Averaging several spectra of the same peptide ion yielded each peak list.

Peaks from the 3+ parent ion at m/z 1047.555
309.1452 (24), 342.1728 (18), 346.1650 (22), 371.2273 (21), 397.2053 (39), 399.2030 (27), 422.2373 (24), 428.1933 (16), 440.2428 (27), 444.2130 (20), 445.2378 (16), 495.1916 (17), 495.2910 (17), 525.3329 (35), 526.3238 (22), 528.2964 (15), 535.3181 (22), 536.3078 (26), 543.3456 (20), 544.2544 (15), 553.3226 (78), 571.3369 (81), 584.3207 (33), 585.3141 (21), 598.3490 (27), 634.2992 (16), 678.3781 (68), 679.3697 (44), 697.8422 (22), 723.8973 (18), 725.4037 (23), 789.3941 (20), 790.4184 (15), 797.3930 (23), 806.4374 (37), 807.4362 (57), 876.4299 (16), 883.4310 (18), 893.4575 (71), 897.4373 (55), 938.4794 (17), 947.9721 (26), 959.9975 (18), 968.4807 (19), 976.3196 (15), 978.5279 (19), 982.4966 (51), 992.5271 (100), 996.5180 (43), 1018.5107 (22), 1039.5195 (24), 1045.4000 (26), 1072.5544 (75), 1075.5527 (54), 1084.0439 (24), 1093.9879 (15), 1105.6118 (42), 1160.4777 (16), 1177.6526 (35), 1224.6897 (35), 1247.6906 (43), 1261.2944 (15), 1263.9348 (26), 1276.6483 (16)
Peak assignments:
m/z 992.5271: y9
m/z 571.3369: b6
m/z 553.3226: y10^2
m/z 893.4575: y8
m/z 678.3781: y6
m/z 897.4373: b10
m/z 1075.5527: b12-18
m/z 679.3697: y6 isotope
m/z 996.5180: b11
m/z 1247.6906: b14
m/z 1105.6118: y10
m/z 397.2053: y3
m/z 806.4374: y7
m/z 440.2428: b5-18
m/z 725.4037: b8
m/z 371.2273: b4
m/z 543.3456: a6
m/z 789.3941: y7-17
m/z 978.5279: b11-18
m/z 938.4794: y18-18^2
m/z 1276.6483: y26-18^2
m/z 876.4299: y8-17
m/z 445.2378: internal-PALY
Assignment: GSILSLPGGDVPPGGEFIQ[Deamidated]AAALVSQPALYSK, 0.90
Matched intensity: 48%
Order not fixed by the main ion series: G1-L4, S5-L6, P7-G8, G9-D10, P12-G14, G15-A22, P27-L29, Y30-K32

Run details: The biological material was derived from Zea mays. Fragmentation mode: CID.